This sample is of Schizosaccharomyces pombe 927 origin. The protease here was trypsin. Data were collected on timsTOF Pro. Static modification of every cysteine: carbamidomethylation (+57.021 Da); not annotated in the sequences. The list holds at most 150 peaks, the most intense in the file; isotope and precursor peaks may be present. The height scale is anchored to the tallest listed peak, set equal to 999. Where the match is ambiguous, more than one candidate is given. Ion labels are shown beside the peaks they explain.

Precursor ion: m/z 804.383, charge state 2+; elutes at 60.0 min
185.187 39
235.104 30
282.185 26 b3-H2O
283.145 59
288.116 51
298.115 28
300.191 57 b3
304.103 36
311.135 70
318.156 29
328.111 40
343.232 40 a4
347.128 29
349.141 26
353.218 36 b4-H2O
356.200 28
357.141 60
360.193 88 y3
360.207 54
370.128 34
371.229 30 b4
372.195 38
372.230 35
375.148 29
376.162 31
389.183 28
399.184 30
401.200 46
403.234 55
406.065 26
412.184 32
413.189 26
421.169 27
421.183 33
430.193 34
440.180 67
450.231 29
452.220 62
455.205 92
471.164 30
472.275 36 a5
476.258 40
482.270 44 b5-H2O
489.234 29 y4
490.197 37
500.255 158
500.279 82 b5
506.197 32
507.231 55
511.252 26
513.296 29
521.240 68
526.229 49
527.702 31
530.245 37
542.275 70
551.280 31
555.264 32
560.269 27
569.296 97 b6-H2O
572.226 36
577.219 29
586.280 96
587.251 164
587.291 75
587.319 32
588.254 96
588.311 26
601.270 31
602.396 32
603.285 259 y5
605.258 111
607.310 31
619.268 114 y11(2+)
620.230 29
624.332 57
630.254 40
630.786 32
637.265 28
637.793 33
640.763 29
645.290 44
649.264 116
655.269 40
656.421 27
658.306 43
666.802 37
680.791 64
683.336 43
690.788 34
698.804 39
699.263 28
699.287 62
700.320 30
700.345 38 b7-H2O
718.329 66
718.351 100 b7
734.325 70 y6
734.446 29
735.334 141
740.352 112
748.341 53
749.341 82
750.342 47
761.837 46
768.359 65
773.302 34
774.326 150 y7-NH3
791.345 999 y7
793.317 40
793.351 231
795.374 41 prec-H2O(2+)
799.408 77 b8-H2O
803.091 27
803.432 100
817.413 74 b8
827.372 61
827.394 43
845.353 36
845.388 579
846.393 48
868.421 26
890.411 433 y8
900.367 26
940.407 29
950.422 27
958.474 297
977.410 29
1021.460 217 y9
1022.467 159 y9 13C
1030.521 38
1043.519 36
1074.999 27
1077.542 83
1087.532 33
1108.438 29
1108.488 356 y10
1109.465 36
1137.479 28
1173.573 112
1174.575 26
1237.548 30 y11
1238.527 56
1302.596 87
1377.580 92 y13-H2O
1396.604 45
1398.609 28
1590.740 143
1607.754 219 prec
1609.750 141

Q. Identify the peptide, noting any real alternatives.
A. LVSAESMVGMNENAR
Probability: 99%

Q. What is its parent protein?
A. Vesicular-fusion protein sec18 (sec18, Q9P7Q4), residues 616 to 630.

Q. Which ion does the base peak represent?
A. The peak at m/z 791.345 comes from y7, that is, the last 7 residues (GMNENAR), charge 1+.

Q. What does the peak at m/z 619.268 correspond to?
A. The identity of the m/z 619.268 peak is y11(2+): the last 11 residues (ESMVGMNENAR), charge 2+.